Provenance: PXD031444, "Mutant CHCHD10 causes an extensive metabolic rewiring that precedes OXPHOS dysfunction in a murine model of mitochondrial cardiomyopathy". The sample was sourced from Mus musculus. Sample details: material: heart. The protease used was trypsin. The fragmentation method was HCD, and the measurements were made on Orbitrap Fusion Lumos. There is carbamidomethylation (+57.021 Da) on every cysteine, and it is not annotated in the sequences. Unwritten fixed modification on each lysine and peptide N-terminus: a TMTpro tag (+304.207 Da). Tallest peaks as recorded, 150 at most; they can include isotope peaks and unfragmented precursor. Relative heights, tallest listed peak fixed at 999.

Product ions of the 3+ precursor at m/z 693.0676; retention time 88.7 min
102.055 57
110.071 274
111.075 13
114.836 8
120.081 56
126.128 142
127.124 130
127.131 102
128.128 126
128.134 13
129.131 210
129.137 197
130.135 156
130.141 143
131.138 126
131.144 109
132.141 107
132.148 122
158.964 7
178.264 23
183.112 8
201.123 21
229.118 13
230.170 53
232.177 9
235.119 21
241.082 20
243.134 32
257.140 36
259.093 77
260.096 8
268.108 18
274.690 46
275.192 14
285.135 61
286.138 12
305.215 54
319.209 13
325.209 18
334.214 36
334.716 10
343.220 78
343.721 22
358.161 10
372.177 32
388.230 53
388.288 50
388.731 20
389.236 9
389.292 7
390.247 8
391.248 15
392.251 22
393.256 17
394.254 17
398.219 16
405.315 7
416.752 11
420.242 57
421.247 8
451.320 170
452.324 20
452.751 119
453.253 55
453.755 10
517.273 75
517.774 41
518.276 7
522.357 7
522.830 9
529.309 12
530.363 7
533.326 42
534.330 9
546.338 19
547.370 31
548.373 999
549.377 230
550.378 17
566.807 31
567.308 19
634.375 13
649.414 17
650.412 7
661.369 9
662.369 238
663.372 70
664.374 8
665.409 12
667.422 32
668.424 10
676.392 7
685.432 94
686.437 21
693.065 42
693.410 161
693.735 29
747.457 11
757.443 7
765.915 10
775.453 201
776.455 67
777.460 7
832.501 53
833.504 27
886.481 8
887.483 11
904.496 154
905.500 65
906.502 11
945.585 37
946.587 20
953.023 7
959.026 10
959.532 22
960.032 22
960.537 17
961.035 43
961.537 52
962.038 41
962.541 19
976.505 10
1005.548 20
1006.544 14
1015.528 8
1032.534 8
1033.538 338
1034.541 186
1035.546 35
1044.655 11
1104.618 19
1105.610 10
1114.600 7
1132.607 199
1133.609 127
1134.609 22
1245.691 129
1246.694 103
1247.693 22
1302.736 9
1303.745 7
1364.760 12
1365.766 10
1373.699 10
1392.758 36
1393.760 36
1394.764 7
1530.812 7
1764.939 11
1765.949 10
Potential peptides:
1) DLEIEEVLFHPK - 0.99
Modified residues: only the fixed ones
Elemental formula: C84[13C]14H155N17[15N]4O27
Theoretical neutral mass: 2076.1752 Da
Mass error: +2.8 ppm
Backbone bonds with an ion: 11 of 11
Neutral mass: 2076.181 Da
Peak assignments: 451.320 is y1, 548.373 is y2, 274.690 is y2^2, 685.432 is y3, 343.220 is y3^2, 832.501 is y4, 416.752 is y4^2, 945.585 is y5, 1044.655 is y6, 522.830 is y6^2, 1302.736 is y8, 420.242 is b1, 533.326 is b2, 662.369 is b3, 775.453 is b4, 904.496 is b5, 1033.538 is b6, 1132.607 is b7, 1245.691 is b8, 1392.758 is b9, 530.363 is y2-18, 667.422 is y3-18, 757.443 is b4-18, 886.481 is b5-18, 1015.528 is b6-18, 1114.600 is b7-18, 392.251 is a1, 634.375 is a3, 747.457 is a4, 1005.548 is a6, 1104.618 is a7, 1364.760 is a9, 693.065 is prec^3, 201.123 is internal-EV-28, 229.118 is internal-EV, 235.119 is internal-HP, 241.082 is internal-EE-18, 243.134 is internal-LE, 257.140 is internal-FH-28, 259.093 is internal-EE, 285.135 is internal-FH, 358.161 is internal-EEV, 372.177 is internal-EIE, 398.219 is internal-LFH, 102.055 is imm E, 110.071 is imm H, 120.081 is imm F, 305.215 is whole tag, 126.128 is reporter ion, 127.124 is reporter ion, 127.131 is reporter ion, 128.128 is reporter ion, 128.134 is reporter ion, 129.131 is reporter ion, 129.137 is reporter ion, 130.135 is reporter ion, 130.141 is reporter ion, 131.138 is reporter ion, 131.144 is reporter ion, 132.141 is reporter ion, 132.148 is reporter ion, 111.075 is imm H+i, 260.096 is internal-EE+i, 275.192 is y2^2+i, 286.138 is internal-FH+i, 343.721 is y3^2+i, 421.247 is b1+i, 452.324 is y1+i, 534.330 is b2+i, 549.377 is y2+i, 550.378 is y2+2i, 663.372 is b3+i, 664.374 is b3+2i, 668.424 is y3-18+i, 686.437 is y3+i, 776.455 is b4+i, 777.460 is b4+2i, 833.504 is y4+i, 905.500 is b5+i, 906.502 is b5+2i, 946.587 is y5+i, 1006.544 is a6+i, 1034.541 is b6+i, 1035.546 is b6+2i, 1133.609 is b7+i, 1134.609 is b7+2i, 1246.694 is b8+i, 1247.693 is b8+2i, 1303.745 is y8+i, 1365.766 is a9+i, 1393.760 is b9+i, 1394.764 is b9+2i